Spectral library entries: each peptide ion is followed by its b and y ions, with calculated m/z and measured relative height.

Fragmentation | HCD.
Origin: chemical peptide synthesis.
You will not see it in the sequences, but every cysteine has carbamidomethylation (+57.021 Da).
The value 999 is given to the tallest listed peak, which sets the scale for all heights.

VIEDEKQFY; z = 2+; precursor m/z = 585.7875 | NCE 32
182.08 999 y1+
213.16 829 b2+
329.15 270 y2+
342.20 100 b3+
457.21 160 y3+
585.30 380 y4+
586.27 380 b5+
714.35 380 y5+
829.37 370 y6+
842.43 400 b7+
958.42 989 y7+
989.49 150 b8+
1071.50 170 y8+

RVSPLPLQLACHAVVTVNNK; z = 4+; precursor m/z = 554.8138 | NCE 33
147.11 80 y1+
220.63 10 b4++
261.16 90 y2+
277.18 10 b5++
325.70 90 b6++
343.21 330 b3+
375.20 120 y3+
474.27 50 y4+
491.28 60 y9++
553.35 999 b5+
571.29 60 y10++
575.31 120 y5+
606.81 90 y11++
663.35 130 y12++
674.38 120 y6+
722.40 40 b13++
727.38 110 y13++
763.48 70 b7+
773.45 90 y7+
783.92 80 y14++
832.45 90 y15++
844.49 90 y8+
891.54 40 b8+
981.55 50 y9+
1141.58 30 y10+
1212.62 30 y11+

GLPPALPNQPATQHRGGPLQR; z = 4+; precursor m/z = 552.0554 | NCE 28
171.11 30 b2+
268.17 10 b3+
439.91 160 y12+++
460.76 20 y8++
524.79 20 y9++
552.96 60 y15+++
575.32 120 y10++
590.66 20 y16+++
610.83 100 y11++
646.69 100 y18+++
659.36 999 y12++
679.04 330 y19+++
723.39 30 y13++
828.94 140 y15++
921.00 10 y17++

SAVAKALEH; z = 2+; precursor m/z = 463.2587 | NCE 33
156.08 999 y1+
159.08 250 b2+
258.14 190 b3+
285.12 130 y2+
299.17 50 y5++
334.69 60 y6++
384.22 220 y7++
398.20 120 y3+
419.74 100 y8++
469.24 200 y4+
528.31 60 b6+
597.34 200 y5+
641.40 40 b7+
668.37 360 y6+
767.44 170 y7+
770.44 60 b8+

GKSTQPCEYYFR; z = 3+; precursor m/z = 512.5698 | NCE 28
175.12 60 y1+
186.12 90 b2+
243.13 30 y3++
251.63 20 b5++
273.16 10 b3+
300.16 40 b6++
322.19 140 y2+
324.66 50 y4++
374.20 50 b4+
380.18 20 b7++
444.70 20 b8++
469.20 20 y6++
485.25 490 y3+
502.26 320 b5+
517.72 999 y7++
599.31 50 b6+
648.31 569 y4+
759.35 100 b7+
777.36 549 y5+
888.39 90 b8+
937.39 200 y6+
1034.44 180 y7+
1051.45 20 b9+

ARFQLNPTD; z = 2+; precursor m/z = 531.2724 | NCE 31
134.04 20 y1+
228.15 20 b2+
235.09 90 y2+
308.68 20 b5++
332.15 320 y3+
365.70 70 b6++
375.21 10 b3+
414.23 10 b7++
446.19 20 y4+
464.75 20 b8++
503.27 140 b4+
616.36 200 b5+
730.40 999 b6+

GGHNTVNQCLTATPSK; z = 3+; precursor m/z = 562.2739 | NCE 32
147.11 90 y1+
234.14 110 y2+
252.11 90 b3+
283.64 10 b6++
331.20 999 y3+
340.66 60 b7++
366.15 90 b4+
404.69 200 b8++
432.25 260 y4+
467.20 190 b5+
484.70 80 b9++
503.28 250 y5+
566.27 350 b6+
591.77 10 b11++
604.33 929 y6+
680.31 210 b7+
717.41 539 y7+
808.37 170 b8+
877.44 300 y8+
968.40 90 b9+
1005.50 40 y9+
1081.48 20 b10+
1119.55 10 y10+

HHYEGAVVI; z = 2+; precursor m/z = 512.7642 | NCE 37
132.10 350 y1+
231.17 260 y2+
275.13 689 b2+
284.12 20 b4++
312.63 130 b5++
348.15 80 b6++
438.19 120 b3+
567.23 90 b4+
624.25 230 b5+
695.29 999 b6+
794.36 410 b7+
893.43 30 b8+